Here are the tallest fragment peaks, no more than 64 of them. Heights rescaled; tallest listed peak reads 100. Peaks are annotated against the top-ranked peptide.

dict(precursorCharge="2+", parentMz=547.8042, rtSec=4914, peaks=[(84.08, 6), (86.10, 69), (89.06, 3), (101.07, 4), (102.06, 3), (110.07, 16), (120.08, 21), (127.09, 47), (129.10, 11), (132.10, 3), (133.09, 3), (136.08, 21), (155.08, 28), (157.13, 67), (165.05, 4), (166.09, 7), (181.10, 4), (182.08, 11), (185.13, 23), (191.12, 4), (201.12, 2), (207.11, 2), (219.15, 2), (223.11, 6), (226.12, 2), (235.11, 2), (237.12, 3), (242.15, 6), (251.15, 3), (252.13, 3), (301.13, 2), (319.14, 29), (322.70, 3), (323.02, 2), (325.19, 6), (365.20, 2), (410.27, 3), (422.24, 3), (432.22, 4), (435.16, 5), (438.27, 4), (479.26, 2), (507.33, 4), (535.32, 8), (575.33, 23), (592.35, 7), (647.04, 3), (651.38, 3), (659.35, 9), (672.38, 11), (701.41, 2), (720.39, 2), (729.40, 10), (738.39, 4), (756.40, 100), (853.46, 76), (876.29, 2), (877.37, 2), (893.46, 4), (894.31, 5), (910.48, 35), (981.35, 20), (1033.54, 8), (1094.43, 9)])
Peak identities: 182.08 (y1 +Y), 319.14 (y2 +H), 432.22 (y3 +I), 659.35 (y5 +LN), 756.40 (y6 +P), 853.46 (y7 +P), 910.48 (y8 +G), 185.13 (b2 +AL), 242.15 (b3 +G), 301.13 (y2-H2O), 157.13 (a2), 127.09 (int GP-CO), 155.08 (int GP), 251.15 (int IH), 252.13 (int GPP), 325.19 (int PLN), 422.24 (int PPLN), 438.27 (int PLNI), 535.32 (int PPLNI), 575.33 (int PLNIH), 672.38 (int PPLNIH), 86.10 (L/I immonium), 110.07 (H immonium), 136.08 (Y immonium)
Top hit: ALGPPLNIHY (high, 99%)
Molecular formula: C52H79N13O13; Calculated monoisotopic mass: 1093.5920 Da; Error: +1.7 ppm; Bond coverage: 7 of 9; Protein's organism: Homo sapiens; Residues whose order the peaks leave open: A1-L2, L6-N7

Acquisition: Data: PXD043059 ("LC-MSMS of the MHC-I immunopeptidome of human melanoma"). Source species: Homo sapiens. The sample: extract: MHC class I immunoprecipitated peptides. These peptides were analyzed without prior protease digestion. The instrument used was orbitrap.